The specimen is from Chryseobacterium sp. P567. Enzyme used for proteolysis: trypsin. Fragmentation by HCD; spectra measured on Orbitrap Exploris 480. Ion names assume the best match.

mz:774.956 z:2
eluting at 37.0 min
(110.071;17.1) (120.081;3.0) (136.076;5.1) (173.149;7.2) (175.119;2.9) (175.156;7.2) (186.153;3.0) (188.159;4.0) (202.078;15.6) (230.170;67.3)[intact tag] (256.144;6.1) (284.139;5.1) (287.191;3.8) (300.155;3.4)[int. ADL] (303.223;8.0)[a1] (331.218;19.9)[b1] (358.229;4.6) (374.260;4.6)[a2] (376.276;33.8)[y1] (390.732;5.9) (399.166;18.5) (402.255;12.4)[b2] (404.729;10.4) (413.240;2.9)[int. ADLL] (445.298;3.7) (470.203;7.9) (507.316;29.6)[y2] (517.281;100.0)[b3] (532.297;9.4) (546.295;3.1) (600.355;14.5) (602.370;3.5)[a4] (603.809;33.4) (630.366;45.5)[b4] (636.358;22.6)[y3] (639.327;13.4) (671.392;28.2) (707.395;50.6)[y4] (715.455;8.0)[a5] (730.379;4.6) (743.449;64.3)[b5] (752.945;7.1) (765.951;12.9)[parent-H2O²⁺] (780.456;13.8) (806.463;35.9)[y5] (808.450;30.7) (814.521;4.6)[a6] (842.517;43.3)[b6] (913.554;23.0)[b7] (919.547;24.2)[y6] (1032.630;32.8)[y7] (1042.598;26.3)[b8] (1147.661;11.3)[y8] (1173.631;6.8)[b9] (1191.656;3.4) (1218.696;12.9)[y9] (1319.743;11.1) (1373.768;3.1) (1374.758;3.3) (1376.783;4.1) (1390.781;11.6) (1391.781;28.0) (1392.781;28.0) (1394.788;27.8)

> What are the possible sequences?
(tmt)-TADLLVAEMK(tmt), 99%